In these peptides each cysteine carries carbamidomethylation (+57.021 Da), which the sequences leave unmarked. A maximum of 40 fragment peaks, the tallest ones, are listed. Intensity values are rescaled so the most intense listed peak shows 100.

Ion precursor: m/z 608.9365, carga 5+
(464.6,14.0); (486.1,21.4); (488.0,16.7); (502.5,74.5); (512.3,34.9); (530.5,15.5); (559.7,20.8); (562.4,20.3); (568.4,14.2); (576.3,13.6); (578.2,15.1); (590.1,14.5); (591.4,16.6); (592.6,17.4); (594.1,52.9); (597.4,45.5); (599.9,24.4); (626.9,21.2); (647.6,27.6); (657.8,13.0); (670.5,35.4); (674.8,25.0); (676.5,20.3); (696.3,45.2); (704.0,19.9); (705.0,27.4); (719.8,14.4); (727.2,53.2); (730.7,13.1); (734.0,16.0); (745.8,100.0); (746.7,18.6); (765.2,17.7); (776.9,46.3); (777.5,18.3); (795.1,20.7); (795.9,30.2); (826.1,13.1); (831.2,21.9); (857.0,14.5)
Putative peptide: VKKFEQGFITDPVVLSPSHTVGDVLEAK (0.90)
PTMs: none; Chemical formula: C139H222N34O42; Calculated mass: 3039.6281 Da; Error: +5.9 ppm; Bonds covered: 6 of 27; Protein: Inosine-5'-monophosphate dehydrogenase 1 (Impdh1, D3ZLZ7); Location: 107-134; Organism: Rattus norvegicus; Observed mass: 3039.646 Da; Order taken from the database: V1-T10, S16-K28
Identified fragments: 670.5 y13^2 | 727.2 y14^2 | 776.9 y15^2 | 826.1 y16^2 | 590.1 b10^2 | 647.6 b11^2 | 745.8 b13^2 | 795.1 b14^2

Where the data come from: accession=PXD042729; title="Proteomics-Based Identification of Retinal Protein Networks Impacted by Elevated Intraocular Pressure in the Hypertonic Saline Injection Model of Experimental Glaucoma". organism=Rattus norvegicus. Conditions of this sample: strain: Brown Norway; material: retina. For digestion, trypsin was used. The peptides were measured on LTQ Orbitrap Velos. Fragment tolerance: 0.5 m/z.